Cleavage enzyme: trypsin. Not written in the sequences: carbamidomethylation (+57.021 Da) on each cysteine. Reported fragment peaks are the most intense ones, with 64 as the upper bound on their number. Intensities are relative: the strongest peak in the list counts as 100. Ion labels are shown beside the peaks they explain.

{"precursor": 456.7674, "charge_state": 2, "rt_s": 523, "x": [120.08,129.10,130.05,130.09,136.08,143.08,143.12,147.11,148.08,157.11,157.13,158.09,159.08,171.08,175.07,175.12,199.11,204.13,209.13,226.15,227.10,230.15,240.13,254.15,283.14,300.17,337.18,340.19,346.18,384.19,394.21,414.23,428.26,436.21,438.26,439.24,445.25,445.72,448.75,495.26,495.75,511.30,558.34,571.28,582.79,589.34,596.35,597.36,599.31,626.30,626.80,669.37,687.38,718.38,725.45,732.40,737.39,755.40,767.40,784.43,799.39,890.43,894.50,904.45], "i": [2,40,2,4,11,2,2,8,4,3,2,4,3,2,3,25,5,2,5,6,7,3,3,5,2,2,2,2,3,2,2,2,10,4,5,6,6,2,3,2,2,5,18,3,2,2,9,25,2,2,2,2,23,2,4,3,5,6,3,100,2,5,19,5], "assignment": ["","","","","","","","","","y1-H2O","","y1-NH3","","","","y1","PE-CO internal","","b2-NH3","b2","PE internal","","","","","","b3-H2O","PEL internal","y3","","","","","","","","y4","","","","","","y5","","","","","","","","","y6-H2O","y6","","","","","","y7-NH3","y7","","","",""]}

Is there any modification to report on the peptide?
No, there is none to report.

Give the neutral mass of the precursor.
Using (m/z − 1.00728) × 2, the mass is 911.520 Da.

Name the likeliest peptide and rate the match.
1. KPELVNGR | confident

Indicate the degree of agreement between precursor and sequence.
Expected m/z 456.7667; deviation +1.5 ppm.

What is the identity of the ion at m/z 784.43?
It is y7 at m/z 784.43: the last 7 residues (PELVNGR), charge 1+.